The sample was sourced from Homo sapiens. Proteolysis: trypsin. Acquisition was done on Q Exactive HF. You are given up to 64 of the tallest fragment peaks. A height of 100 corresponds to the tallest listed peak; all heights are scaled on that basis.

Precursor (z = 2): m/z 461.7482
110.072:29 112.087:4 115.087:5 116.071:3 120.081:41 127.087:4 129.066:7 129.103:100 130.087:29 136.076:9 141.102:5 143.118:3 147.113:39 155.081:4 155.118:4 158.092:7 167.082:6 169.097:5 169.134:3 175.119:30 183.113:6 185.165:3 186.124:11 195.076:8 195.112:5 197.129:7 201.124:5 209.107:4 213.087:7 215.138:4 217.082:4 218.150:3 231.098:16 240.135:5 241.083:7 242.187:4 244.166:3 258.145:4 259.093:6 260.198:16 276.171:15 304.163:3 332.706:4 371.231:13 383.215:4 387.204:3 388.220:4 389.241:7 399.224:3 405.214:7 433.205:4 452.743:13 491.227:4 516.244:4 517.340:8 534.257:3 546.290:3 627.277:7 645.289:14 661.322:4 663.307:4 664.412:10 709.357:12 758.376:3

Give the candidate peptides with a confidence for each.
EEFKELK (very strong)

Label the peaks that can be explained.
{"y1": 147.11, "y2": 260.20, "y3": 389.24, "y4": 517.34, "y5": 664.41, "y5++": 332.71, "b2": 259.09, "b4": 534.26, "b5": 663.31, "y1-H2O": 129.10, "y1-NH3": 130.09, "y2-H2O": 242.19, "y3-H2O": 371.23, "y6-H2O++": 388.22, "b2-H2O": 241.08, "b4-H2O": 516.24, "b5-H2O": 645.29, "b6-H2O": 758.38, "a2": 231.10, "precursor-H2O++": 452.74, "internal EFK-H2O": 387.20, "internal EFK": 405.21, "immonium F": 120.08}

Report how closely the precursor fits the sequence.
The m/z should be 461.7477 in theory, so the error is +1.2 ppm.